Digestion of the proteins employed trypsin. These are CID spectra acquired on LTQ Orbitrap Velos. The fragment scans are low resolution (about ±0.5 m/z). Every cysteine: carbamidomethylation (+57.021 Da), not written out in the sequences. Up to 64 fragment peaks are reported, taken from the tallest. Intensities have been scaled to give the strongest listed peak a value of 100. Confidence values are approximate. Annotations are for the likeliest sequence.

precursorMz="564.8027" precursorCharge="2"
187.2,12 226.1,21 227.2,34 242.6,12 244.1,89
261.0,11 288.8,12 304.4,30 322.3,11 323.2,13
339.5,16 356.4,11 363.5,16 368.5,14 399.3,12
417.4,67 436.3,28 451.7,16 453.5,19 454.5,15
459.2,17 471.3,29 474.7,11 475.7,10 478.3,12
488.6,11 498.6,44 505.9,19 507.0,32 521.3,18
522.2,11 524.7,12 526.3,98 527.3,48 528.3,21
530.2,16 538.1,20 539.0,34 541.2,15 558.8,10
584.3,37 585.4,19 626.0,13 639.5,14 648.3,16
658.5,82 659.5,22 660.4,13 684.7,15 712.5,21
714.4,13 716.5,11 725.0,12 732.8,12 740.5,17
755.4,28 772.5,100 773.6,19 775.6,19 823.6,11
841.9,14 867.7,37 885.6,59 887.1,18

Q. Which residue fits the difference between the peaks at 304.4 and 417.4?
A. Gap 113.0: leucine or isoleucine (L/I), residue mass 113.1.

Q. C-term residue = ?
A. Arginine, written R.

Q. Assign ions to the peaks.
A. 226.1 is b2-H2O | 244.1 is b2 | 304.4 is y2 | 417.4 is y3 | 471.3 is b4 | 584.3 is b5 | 585.4 is b5 M+1 | 658.5 is y5 | 659.5 is y5 M+1 | 712.5 is b6 | 755.4 is y6-NH3 | 772.5 is y6 | 773.6 is y6 M+1 | 885.6 is y7

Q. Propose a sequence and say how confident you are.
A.
1) DQLNLQLER, very strong, 99%

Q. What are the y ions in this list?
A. y2, y3, y5, y6 and y7.

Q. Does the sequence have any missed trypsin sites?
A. There are none.